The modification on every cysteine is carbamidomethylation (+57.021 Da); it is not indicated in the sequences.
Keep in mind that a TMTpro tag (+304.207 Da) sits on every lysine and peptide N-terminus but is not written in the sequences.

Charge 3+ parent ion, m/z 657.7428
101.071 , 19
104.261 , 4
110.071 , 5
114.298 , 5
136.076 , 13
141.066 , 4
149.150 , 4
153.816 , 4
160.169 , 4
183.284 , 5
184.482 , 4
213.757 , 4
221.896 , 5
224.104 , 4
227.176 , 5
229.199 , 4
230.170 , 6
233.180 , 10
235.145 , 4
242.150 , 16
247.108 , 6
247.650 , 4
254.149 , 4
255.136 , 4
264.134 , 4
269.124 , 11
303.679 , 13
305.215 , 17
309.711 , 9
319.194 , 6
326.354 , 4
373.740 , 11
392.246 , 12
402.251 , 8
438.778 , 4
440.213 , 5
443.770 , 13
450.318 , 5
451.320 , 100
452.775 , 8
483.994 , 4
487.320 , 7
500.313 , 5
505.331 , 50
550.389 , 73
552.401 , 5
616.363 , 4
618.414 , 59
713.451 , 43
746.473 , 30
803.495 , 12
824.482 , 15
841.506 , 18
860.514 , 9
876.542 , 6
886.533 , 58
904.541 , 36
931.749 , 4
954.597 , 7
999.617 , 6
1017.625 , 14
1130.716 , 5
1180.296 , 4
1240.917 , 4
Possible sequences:
#1 SLLQGTILQYVK (0.99)
PTMs: only the fixed ones
Molecular formula: C79[13C]14H157N17[15N]4O24
Precursor mass error: +0.2 ppm
Intensity explained: 72%
Cleavages seen: 11 of 11
Order not shown by the fragments: none
Assignments:
101.071,Imm-Q
136.076,Imm-Y
227.176,int. LL
242.150,int. LQ
305.215,whole tag
392.246,b1
451.320,y1
487.320,b2-H2O
505.331,b2
550.389,y2
618.414,b3
713.451,y3
746.473,b4
803.495,b5
824.482,y4-NH3
841.506,y4
876.542,a6
886.533,b6-H2O
904.541,b6
954.597,y5
999.617,b7-H2O
1017.625,b7
1130.716,b8

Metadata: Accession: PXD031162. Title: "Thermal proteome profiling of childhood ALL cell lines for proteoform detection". Sample from Homo sapiens. Recorded for this sample: material: cells; health: childhood B cell precursor acute lymphoblastic leukemia; extract: soluble protein after heat treatment; fraction: 56. Peptides were produced with trypsin as the protease. Run on Q Exactive HF, fragmented with HCD.